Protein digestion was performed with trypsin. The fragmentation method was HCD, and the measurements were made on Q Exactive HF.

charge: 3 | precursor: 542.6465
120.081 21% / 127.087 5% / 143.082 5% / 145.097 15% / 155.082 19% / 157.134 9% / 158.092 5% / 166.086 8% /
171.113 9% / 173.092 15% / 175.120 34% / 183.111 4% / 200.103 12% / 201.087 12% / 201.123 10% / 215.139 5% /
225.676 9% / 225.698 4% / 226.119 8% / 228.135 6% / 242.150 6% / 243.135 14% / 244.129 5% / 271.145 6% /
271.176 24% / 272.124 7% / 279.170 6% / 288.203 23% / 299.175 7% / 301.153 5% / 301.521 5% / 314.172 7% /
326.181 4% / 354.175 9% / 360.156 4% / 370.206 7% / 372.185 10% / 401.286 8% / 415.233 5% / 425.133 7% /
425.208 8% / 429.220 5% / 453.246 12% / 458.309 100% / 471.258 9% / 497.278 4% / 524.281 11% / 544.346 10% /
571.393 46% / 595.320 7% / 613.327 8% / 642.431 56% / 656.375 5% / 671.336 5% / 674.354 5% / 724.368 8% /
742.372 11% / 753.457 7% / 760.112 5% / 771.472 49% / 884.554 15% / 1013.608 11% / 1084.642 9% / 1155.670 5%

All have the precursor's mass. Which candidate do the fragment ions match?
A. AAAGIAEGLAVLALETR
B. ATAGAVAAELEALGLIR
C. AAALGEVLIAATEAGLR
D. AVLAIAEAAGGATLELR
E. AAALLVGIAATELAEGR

B - ATAGAVAAELEALGLIR.

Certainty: secure
Ions assigned: 175.120 y1; 288.203 y2; 401.286 y3; 458.309 y4; 571.393 y5; 642.431 y6; 771.472 y7; 884.554 y8; 1013.608 y9; 1084.642 y10; 1155.670 y11; 173.092 b2; 244.129 b3; 301.153 b4; 372.185 b5; 471.258 b6; 613.327 b8; 742.372 b9; 158.092 y1-NH3; 271.176 y2-NH3; 753.457 y7-H2O; 155.082 b2-H2O; 226.119 b3-H2O; 354.175 b5-H2O; 453.246 b6-H2O; 524.281 b7-H2O; 595.320 b8-H2O; 724.368 b9-H2O; 145.097 a2; 143.082 internal AA; 171.113 internal AV; 200.103 internal AGA; 201.087 internal AE; 215.139 internal EL-CO; 228.135 internal GAV; 242.150 internal AVA; 243.135 internal EL; 272.124 internal AAE; 314.172 internal AEL